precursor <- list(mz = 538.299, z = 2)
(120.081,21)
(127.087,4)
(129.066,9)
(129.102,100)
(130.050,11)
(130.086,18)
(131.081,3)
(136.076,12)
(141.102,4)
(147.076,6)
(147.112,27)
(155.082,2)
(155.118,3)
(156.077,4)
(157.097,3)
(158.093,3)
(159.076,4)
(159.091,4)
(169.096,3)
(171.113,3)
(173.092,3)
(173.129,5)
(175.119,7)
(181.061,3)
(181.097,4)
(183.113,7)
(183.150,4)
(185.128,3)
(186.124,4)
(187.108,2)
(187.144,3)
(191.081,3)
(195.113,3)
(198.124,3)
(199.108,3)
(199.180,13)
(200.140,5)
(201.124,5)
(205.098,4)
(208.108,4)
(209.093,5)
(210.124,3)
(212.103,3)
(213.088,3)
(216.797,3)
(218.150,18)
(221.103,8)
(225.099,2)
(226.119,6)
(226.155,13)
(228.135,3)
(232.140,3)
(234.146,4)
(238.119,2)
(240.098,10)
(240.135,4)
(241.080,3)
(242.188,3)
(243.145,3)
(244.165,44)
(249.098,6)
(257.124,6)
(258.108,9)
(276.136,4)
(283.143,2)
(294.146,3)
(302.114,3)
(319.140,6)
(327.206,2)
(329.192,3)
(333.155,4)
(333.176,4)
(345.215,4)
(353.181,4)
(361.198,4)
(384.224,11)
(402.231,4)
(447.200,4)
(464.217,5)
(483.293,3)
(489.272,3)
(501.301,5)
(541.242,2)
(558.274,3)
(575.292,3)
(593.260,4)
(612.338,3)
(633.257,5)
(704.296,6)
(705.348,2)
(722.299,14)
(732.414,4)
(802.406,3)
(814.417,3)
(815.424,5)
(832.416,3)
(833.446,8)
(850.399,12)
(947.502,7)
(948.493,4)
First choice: KNGFQVGTPK [0.99]
Mods: none
Elemental formula: C48H78N14O14
Calculated mass: 1074.5822 Da
Matched intensity: 46%
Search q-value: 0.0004
Precursor neutral mass: 1074.583 Da
Peptide ends: one end was not made by the enzyme
Order not shown by the fragments: G3-Q5
Ions assigned: imm F at 120.081, y1-H2O at 129.102, y1-NH3 at 130.086, y1 at 147.112, b2-NH3 at 226.119, y2-H2O at 226.155, b2 at 243.145, y2 at 244.165, b3-NH3 at 283.143, internal-NGF at 319.140, y3-H2O at 327.206, internal-GFQ at 333.155, y3 at 345.215, y4-H2O at 384.224, y4 at 402.231, internal-NGFQ at 447.200, y5-H2O at 483.293, y5 at 501.301, b5-NH3 at 558.274, b5 at 575.292, y6-NH3 at 612.338, b8-H2O at 814.417, b8 at 832.416, y8 at 833.446, y9 at 947.502

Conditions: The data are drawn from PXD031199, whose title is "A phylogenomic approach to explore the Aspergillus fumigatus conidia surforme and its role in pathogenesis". Recorded for this sample: material: conidial surface peptides (trypsin shaving); medium: potato dextrose agar. Protein cleavage by trypsin. Measured on Q Exactive HF.